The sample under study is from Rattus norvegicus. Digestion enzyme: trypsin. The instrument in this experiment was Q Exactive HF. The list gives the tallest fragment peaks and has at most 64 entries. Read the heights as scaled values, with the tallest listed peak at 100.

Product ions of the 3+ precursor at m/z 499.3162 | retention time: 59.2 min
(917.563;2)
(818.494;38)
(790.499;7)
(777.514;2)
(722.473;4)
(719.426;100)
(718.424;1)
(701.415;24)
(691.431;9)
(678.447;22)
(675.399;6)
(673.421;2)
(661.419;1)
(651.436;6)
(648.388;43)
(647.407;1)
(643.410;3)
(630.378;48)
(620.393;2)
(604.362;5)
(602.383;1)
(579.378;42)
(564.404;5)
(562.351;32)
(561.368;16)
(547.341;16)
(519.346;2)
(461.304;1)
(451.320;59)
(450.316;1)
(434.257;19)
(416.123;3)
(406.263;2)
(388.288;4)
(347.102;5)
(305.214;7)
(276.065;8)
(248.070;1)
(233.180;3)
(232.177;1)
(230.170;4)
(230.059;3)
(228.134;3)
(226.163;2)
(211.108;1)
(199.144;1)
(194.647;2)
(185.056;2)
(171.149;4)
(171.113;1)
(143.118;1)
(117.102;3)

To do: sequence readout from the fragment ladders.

The precursor is at m/z 499.3162, its charge is 3+, and its neutral mass is 1494.927 Da.

y ions: C-terminus first, starting mass water plus a proton (19.018):
y1 451.320: +432.302 = K(+304.21)
y2 579.378: +128.058 = Q
y3 678.447: +99.069 = V
y4 777.514: +99.067 = V
Gap between the last y ion and the whole peptide (MH+): 718.42 = a stretch of undetermined residues

With a proton (1.007) as the starting point, the b ladder from the N-terminus reads:
b1 434.257: +433.250 = E with the terminal +304.21
b2 547.341: +113.084 = L/I
b3 648.388: +101.047 = T
b4 719.426: +71.038 = A
b5 818.494: +99.068 = V
b6 917.563: +99.069 = V
Last b ion to whole peptide (MH+, less water): 560.36 = a gap (could be K(+304.21) + Q, in either order)

The matched sequence, [+304.2071]-ELTAVVQK[+304.2071], has a theoretical mass of 1494.927 Da. The masses do not tell L from I, so that choice is not read from the ladders.

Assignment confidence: high
What each peak is: {"451.320": "y1", "226.163": "y1²⁺", "579.378": "y2", "678.447": "y3", "777.514": "y4", "434.257": "b1", "547.341": "b2", "648.388": "b3", "719.426": "b4", "818.494": "b5", "917.563": "b6", "561.368": "y2-H2O", "562.351": "y2-NH3", "661.419": "y3-NH3", "630.378": "b3-H2O", "701.415": "b4-H2O", "406.263": "a1", "519.346": "a2", "620.393": "a3", "691.431": "a4", "790.499": "a5", "143.118": "int AV-CO", "171.113": "int AV", "171.149": "int VV-CO", "199.144": "int VV", "228.134": "int VQ", "305.214": "intact tag"}